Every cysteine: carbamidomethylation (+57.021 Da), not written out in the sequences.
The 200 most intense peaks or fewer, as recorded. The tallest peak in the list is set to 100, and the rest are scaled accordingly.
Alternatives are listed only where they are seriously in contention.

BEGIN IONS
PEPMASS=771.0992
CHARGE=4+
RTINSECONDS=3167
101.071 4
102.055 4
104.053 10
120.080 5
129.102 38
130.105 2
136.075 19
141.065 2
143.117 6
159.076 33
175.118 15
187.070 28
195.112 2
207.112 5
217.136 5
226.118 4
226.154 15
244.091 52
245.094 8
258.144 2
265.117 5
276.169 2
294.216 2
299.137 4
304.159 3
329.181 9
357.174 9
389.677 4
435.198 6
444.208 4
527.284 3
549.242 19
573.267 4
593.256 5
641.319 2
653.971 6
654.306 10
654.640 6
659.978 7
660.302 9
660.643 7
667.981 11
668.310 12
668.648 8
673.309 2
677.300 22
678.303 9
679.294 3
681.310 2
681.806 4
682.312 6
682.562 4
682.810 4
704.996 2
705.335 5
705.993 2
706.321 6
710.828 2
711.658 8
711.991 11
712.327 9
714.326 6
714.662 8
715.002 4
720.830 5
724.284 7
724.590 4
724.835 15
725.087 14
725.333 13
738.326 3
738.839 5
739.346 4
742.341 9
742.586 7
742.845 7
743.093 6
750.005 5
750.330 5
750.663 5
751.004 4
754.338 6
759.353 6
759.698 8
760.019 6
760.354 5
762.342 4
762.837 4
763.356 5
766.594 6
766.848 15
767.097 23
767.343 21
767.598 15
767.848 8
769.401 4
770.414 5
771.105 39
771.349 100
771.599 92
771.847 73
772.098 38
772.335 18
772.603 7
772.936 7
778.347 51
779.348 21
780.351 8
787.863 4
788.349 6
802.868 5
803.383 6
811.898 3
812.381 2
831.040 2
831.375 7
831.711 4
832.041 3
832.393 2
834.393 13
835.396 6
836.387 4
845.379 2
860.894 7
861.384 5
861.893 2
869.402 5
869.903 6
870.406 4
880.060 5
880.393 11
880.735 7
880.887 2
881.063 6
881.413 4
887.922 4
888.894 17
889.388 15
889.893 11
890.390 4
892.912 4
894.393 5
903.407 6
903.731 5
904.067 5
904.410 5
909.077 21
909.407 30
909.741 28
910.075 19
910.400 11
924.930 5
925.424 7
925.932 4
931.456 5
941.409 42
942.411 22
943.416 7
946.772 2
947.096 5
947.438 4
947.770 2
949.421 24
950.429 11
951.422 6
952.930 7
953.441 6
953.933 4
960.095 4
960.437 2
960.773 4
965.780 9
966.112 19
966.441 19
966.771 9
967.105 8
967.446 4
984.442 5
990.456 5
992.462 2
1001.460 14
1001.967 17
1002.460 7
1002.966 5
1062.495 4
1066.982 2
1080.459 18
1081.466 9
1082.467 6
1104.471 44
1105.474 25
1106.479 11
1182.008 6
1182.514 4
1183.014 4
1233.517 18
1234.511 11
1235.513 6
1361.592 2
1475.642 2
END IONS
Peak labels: 175.118 y1, 304.159 y2, 435.198 y3, 549.242 y4, 677.300 y5, 778.347 y6, 389.677 y6 2+, 941.409 y7, 1104.471 y8, 1233.517 y9, 1361.592 y10, 681.310 y10 2+, 1475.642 y11, 738.326 y11 2+, 787.863 y12 2+, 845.379 y13 2+, 888.894 y14 2+, 952.930 y15 2+, 1001.460 y16 2+, 667.981 y16 3+, 1066.982 y17 2+, 711.658 y17 3+, 750.005 y18 3+, 1182.008 y19 2+, 788.349 y19 3+, 831.040 y20 3+, 880.060 y21 3+, 909.077 y22 3+, 946.772 y23 3+, 965.780 y24 3+, 742.341 y25 4+, 187.070 b2, 244.091 b3, 357.174 b4, 444.208 b5, 834.393 b8, 949.421 b9, 1080.459 b10, 754.338 b14 2+, 860.894 b16 2+, 924.930 b17 2+, 659.978 b18 3+, 714.326 b19 3+, 992.462 y16-H2O 2+, 573.267 b6-H2O, 159.076 a2, 329.181 a4, 766.594 parent-H2O 4+, 766.848 parent-NH3 4+, 226.154 internal PK, 258.144 internal KE, 265.117 internal YT, 276.169 internal FK, 641.319 internal PKSDVN, 101.071 imm Q, 102.055 imm E, 104.053 imm M, 120.080 imm F, 136.075 imm Y, 245.094 b3 isotope, 668.310 y16 3+ isotope, 668.648 y16 3+ 2nd isotope, 678.303 y5 isotope, 711.991 y17 3+ isotope, 712.327 y17 3+ 2nd isotope, 714.662 b19 3+ isotope, 715.002 b19 3+ 2nd isotope, 742.586 y25 4+ isotope, 767.097 parent-NH3 4+ isotope, 767.343 parent-NH3 4+ 2nd isotope, 767.598 parent-NH3 4+ 3rd isotope, 779.348 y6 isotope, 780.351 y6 2nd isotope, 835.396 b8 isotope, 880.393 y21 3+ isotope, 880.735 y21 3+ 2nd isotope, 881.063 y21 3+ 3rd isotope, 889.388 y14 2+ isotope, 889.893 y14 2+ 2nd isotope, 890.390 y14 2+ 3rd isotope, 909.407 y22 3+ isotope, 909.741 y22 3+ 2nd isotope, 910.075 y22 3+ 3rd isotope, 925.424 b17 2+ isotope, 925.932 b17 2+ 2nd isotope, 942.411 y7 isotope, 943.416 y7 2nd isotope, 950.429 b9 isotope, 966.112 y24 3+ isotope, 966.441 y24 3+ 2nd isotope, 966.771 y24 3+ 3rd isotope, 1001.967 y16 2+ isotope, 1002.460 y16 2+ 2nd isotope, 1002.966 y16 2+ 3rd isotope, 1081.466 b10 isotope, 1082.467 b10 2nd isotope, 1105.474 y8 isotope, 1106.479 y8 2nd isotope, 1182.514 y19 2+ isotope, 1183.014 y19 2+ 2nd isotope, 1234.511 y9 isotope, 1235.513 y9 2nd isotope
Possible sequences:
1. DAGLSFKDDMPKSDVNKEYYTQNMER: 99%
Modifications: none
Chemical formula: C131H201N35O47S2
Calculated monoisotopic mass: 3080.3856 Da
Precursor error: -5.8 ppm
Intensity explained: 58%
Bonds covered: 25 of 25
Taxon: Homo sapiens
Neutral mass: 3080.368 Da
Residues whose order the peaks leave open: none

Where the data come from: The sample under study is from Homo sapiens. Sample conditions: extract: whole proteome; method: triplex SILAC (light/medium/heavy), basic reversed-phase fractionation, Q Exactive; silac mix: light lenalidomide 1 uM, medium lenalidomide 10 uM, heavy DMSO; fraction: 21. Proteins were subjected to digestion with trypsin. Fragmentation by HCD.